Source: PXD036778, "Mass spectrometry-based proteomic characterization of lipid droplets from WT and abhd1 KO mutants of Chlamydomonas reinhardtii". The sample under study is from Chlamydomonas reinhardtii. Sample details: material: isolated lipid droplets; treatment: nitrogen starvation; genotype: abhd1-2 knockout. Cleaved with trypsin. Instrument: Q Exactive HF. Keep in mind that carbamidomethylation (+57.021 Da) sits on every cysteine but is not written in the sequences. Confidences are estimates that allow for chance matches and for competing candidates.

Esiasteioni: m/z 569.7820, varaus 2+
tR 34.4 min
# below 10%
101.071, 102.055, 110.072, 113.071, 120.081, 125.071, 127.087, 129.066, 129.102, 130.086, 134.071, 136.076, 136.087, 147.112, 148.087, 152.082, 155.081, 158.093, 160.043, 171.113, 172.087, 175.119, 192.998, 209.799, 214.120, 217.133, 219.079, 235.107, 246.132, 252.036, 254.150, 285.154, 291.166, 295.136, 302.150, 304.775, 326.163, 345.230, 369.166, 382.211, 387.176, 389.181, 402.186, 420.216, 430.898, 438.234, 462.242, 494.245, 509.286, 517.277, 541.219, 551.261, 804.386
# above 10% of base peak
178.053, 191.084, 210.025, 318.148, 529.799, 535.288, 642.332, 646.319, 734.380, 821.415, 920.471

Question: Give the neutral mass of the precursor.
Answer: Using (m/z − 1.00728) × 2, the mass is 1137.549 Da.

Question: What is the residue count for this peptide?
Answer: Residues: 11.

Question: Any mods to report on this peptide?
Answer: Modified: yes (oxidation on M1).

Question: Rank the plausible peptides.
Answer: M[+15.9949]AVSAQPFGSK (confident)

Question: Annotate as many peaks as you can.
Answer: 147.112 = y1 | 291.166 = y3 | 438.234 = y4 | 535.288 = y5 | 734.380 = y7 | 821.415 = y8 | 920.471 = y9 | 219.079 = b2 | 318.148 = b3 | 129.102 = y1-H2O | 130.086 = y1-NH3 | 517.277 = y5-H2O | 646.319 = y6-NH3 | 804.386 = y8-NH3 | 155.081 = b2-CH4SO | 254.150 = b3-CH4SO | 191.084 = a2 | 171.113 = internal AV | 302.150 = internal PFG | 389.181 = internal PFGS | 101.071 = immonium Q | 120.081 = immonium F

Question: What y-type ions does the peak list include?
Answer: y1, y3, y4, y5, y7, y8 and y9.